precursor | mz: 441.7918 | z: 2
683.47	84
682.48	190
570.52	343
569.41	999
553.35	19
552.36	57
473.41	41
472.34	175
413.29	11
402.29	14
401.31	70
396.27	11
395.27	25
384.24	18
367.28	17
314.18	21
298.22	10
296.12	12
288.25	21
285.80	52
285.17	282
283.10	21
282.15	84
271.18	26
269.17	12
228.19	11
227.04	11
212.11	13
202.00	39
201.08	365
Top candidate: SLLPALLR (confidence 0.99)
Elemental formula: C41H75N11O10
Precursor mass error: -0.9 ppm
Explained intensity: 89%
Cleavages seen: 5 of 7
Order not shown by the fragments: S1-L2, L7-R8
Annotated peaks: y2 +LR = 288.25 | y3 +L = 401.31 | y4 +A = 472.34 | y5 +P = 569.41 | y5^2 = 285.17 | y6 +L = 682.48 | b2 +SL = 201.08 | b3 +L = 314.18 | y2-17 = 271.18 | y5-17 = 552.36 | y3 M+1 = 402.29 | y4 M+1 = 473.41 | y5-17 M+1 = 553.35 | y5 M+1 = 570.52 | y6 M+1 = 683.47

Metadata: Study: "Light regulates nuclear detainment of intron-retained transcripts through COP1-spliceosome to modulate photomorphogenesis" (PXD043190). Taxon: Arabidopsis thaliana. Sample details: genotype: DCS6 overexpression (YFP tag); treatment: immunoprecipitation bait DCS6 (YFP tag). Cleaved with trypsin. Acquired on Orbitrap Fusion with HCD. The fragment scans are low resolution (about ±0.5 m/z).